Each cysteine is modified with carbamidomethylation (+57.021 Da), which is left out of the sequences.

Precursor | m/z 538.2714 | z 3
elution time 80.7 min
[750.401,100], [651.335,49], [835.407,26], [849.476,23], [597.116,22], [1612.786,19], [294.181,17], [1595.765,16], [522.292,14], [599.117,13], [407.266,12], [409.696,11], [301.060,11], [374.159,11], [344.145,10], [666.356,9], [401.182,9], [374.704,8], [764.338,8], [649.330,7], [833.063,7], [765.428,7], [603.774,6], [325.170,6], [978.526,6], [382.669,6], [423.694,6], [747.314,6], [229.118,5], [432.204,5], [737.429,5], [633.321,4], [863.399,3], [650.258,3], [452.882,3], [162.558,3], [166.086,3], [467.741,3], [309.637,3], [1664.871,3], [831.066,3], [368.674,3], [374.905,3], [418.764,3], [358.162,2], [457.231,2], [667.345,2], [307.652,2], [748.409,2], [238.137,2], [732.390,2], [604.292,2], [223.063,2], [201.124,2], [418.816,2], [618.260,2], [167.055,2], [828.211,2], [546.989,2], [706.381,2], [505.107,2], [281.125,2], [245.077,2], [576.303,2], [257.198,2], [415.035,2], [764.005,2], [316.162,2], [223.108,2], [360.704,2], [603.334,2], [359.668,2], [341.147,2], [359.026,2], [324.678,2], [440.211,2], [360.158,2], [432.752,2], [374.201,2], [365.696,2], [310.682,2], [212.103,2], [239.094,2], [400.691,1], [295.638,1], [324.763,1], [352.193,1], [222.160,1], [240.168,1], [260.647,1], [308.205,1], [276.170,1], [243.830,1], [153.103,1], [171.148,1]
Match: KKS(ph)PNEVVEDLFK, probability 99%
Calculated mass: 1611.7909 Da; Intensity explained: 61%; Backbone bonds with an ion: 8 of 12; Precursor neutral mass: 1611.792 Da; Residues whose order the peaks leave open: S3-N5, F12-K13
Fragment ions: 750.401 (y6); 651.335 (y5); 835.407 (a7); 849.476 (y7); 294.181 (y2); 522.292 (y4); 407.266 (y3); 374.159 (b6-NH3++); 344.145 (internal-VED); 666.356 (b6-H3PO4); 764.338 (b6); 765.428 (b7-H3PO4); 603.774 (b10++); 978.526 (y8); 382.669 (b6++); 423.694 (b7-NH3++); 747.314 (b6-NH3); 229.118 (internal-EV); 432.204 (b7++); 633.321 (y5-H2O); 863.399 (b7); 309.637 (b5-NH3++); 358.162 (internal-EDL); 457.231 (internal-EVVE); 732.390 (y6-H2O); 201.124 (internal-EV-CO); 618.260 (b5-NH3); 245.077 (internal-ED); 257.198 (b2); 341.147 (internal-PNE); 440.211 (internal-PNEV); 432.752 (b8-H3PO4++); 212.103 (internal-PN); 240.168 (b2-NH3); 276.170 (y2-H2O)

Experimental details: In terms of species, the sample is from Carassius carassius. Sample details: material: brain; extract: phosphopeptides (TiO2 enrichment). Protease used: trypsin. MS instrument: Q Exactive.